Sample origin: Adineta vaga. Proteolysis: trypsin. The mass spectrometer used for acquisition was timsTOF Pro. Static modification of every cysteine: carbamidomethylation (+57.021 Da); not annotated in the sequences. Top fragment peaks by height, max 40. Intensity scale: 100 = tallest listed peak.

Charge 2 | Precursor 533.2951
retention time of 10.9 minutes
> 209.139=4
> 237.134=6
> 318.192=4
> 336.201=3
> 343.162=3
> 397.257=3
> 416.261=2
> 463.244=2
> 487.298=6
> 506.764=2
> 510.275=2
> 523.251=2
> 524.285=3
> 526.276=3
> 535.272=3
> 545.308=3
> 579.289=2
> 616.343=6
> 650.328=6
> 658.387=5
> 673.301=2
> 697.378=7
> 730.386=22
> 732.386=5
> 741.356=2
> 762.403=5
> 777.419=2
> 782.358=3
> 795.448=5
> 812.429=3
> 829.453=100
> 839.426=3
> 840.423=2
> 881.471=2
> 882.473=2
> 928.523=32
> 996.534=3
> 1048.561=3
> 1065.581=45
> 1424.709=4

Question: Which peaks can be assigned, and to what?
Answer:
y3+	416.26
y4+	487.30
y5+	616.34
y6+	730.39
y7+	829.45
y8+	928.52
b2+	237.13
b3+	336.20
b5+	579.29
b6+	650.33
y7-NH3+	812.43
b3-H2O+	318.19
a2+	209.14
precursor-H2O++	524.29
precursor+	1065.58
internal VNE	343.16

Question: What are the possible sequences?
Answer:
1. HVVNEALQR	very strong

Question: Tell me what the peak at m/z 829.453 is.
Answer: Assignment for m/z 829.453: y7+, i.e. the last 7 residues (VNEALQR), charge 1+.

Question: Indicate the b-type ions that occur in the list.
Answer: b2, b3, b5 and b6.

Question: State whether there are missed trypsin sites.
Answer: Missed cleavages: none.

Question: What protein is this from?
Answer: Probable RNA-binding protein EIF1AD (BJG266_LOCUS12029, A0A815PT27, Adineta steineri), residues 9 to 17; number of other genes with the same peptide: 4.